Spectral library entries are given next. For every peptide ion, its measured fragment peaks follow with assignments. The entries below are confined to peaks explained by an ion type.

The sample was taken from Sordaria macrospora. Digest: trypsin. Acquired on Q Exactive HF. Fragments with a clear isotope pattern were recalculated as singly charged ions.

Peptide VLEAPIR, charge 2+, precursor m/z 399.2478
70.066 20 P immonium
72.082 71 V immonium
84.045 2 E-H2O immonium
86.097 85 L/I immonium
102.056 2 E immonium
112.087 2 R-NH3 immonium
141.102 1 int(AP-CO)
158.093 2 y1-NH3
169.098 1 int(AP)
175.119 22 y1
183.149 3 int(PI-CO)
185.165 93 a2
211.144 5 int(PI)
213.160 24 b2
215.140 9 int(LE-CO)
243.134 8 int(LE)
271.178 2 y2-NH3
288.203 2 y2
368.230 19 y3-NH3
385.258 20 y3
439.267 2 y4-NH3
456.293 50 y4
585.337 100 y5
698.421 20 y6
Estimated confidence: very high, 99%

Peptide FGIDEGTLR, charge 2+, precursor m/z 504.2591
74.061 2 T immonium
86.097 100 L/I immonium
120.081 97 F immonium
143.118 10 int(GI-CO)
171.113 8 int(GI)
175.120 20 y1
177.102 12 a2
201.124 9 int(ID-CO)
205.097 29 b2
229.118 4 int(ID)
389.249 2 y3
433.206 4 b4
446.272 27 y4
557.300 3 y5-H2O
575.318 37 y5
690.342 91 y6
803.425 20 y7
860.448 45 y8
Estimated confidence: very high, 99%

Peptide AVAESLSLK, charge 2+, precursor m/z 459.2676
72.082 58 V immonium
84.045 5 E-H2O immonium
84.082 9 K-NH3 immonium
86.097 25 L/I immonium
102.055 2 E immonium
129.103 9 y1-H2O
130.087 3 y1-NH3
143.118 100 a2
147.113 14 y1
171.113 37 b2
173.093 8 int(AE-CO)
173.129 6 int(SL-CO)
201.088 6 int(AE)
201.124 7 int(SL)
242.151 2 b3
242.186 2 y2-H2O
260.198 15 y2
270.109 4 int(AES-H2O)
288.119 7 int(AES)
288.156 14 int(SLS)
347.230 17 y3
547.348 18 y5
658.382 2 y6-H2O
676.389 14 y6
729.410 2 y7-H2O
747.426 65 y7
Estimated confidence: very high, 98%

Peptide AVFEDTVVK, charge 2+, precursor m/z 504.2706
72.082 54 V immonium
84.045 18 E-H2O immonium
84.081 45 K-NH3 immonium
120.081 100 F immonium
129.103 43 y1-H2O
130.088 10 y1-NH3
143.118 68 a2
147.113 24 y1
171.114 19 b2
215.140 5 y4-NH3++
246.183 5 y2
392.143 5 int(FED)
446.297 5 y4
561.324 12 y5
690.366 14 y6
837.437 37 y7
Estimated confidence: high, 90%